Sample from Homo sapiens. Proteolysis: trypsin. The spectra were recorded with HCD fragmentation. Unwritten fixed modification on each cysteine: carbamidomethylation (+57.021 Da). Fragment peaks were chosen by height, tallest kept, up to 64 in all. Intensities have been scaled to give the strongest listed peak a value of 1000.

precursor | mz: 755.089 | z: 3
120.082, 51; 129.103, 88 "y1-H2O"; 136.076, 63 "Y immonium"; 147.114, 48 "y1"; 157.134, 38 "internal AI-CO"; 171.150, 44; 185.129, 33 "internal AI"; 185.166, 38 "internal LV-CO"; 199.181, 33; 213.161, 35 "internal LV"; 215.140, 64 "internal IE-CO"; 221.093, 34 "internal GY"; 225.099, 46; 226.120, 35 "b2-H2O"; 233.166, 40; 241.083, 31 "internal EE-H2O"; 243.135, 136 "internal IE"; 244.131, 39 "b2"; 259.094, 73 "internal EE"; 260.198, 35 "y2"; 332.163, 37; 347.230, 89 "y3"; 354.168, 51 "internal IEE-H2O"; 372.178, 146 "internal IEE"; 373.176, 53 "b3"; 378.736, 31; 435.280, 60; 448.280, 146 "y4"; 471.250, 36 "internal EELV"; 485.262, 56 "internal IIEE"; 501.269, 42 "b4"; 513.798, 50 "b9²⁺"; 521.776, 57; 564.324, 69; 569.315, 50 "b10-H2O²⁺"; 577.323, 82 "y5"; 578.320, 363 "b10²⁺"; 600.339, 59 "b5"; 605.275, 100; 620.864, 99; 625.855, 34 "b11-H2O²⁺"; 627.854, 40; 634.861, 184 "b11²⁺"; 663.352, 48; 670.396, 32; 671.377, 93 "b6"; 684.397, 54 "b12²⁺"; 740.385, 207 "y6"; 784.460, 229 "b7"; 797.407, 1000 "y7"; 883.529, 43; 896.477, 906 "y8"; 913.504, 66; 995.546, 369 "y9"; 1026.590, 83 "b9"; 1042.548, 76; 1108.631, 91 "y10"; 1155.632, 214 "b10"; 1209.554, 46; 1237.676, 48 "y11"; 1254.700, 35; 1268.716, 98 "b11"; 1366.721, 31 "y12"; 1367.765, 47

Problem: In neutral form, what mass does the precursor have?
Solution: 2262.245 Da, calculated as (m/z − 1.00728) × 3.

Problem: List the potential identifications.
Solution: DKEKVAIIEELVVGYETSLK (prob. 0.99)

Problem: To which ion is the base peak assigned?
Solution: At m/z 797.407 the ion is y7, which denotes the last 7 residues (GYETSLK), charge 1+.

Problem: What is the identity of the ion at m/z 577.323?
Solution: What appears at m/z 577.323 is y5, namely the last 5 residues (ETSLK), charge 1+.

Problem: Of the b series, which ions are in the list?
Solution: b2, b3, b4, b5, b6, b7, b9, b10, b11 and b12.

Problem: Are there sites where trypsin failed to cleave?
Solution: Yes, 2: after K2 and K4.